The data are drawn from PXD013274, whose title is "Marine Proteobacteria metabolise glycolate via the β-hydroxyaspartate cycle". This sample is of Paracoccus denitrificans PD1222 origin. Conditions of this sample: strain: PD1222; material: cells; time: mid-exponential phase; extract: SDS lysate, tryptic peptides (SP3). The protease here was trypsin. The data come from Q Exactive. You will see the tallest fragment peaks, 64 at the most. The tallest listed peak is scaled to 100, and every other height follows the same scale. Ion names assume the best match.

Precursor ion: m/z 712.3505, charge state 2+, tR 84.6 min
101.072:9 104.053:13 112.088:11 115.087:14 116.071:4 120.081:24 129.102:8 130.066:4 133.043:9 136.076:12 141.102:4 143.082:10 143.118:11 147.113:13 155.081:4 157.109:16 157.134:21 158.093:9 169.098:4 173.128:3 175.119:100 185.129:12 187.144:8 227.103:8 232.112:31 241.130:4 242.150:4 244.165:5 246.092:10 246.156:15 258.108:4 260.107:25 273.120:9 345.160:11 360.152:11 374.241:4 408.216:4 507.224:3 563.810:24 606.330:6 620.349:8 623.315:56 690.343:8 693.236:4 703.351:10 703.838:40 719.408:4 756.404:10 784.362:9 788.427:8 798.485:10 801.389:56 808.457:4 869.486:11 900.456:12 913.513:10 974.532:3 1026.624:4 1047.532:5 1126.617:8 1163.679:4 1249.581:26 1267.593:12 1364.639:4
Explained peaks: y1 +R (175.119), y5 (623.315), y10 (1267.593), b6 (801.389), b7 +V (900.456), b8 +F (1047.532), b10 +SD (1249.581), y1-18 (157.109), y1-17 (158.093), y2-17 (273.120), y3-17 (360.152), y4-17 (507.224), b6-17 (784.362), parent-18(2+) (703.351), parent-17(2+) (703.838), imm. R-17 (112.088), imm. F (120.081)
Proposed peptide: RETIWDVFSDR - very strong, 99%
Modifications: none
Monoisotopic mass: 1422.6892 Da
Explained intensity: 50%
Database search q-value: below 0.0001
Protein match: DUF3576 domain-containing protein (Pden_2764, A1B5Q4)
Position in protein: 55-65
Organism: Paracoccus denitrificans
Precursor neutral mass: 1422.686 Da
Stretches of unproven order: E2-D6, S9-D10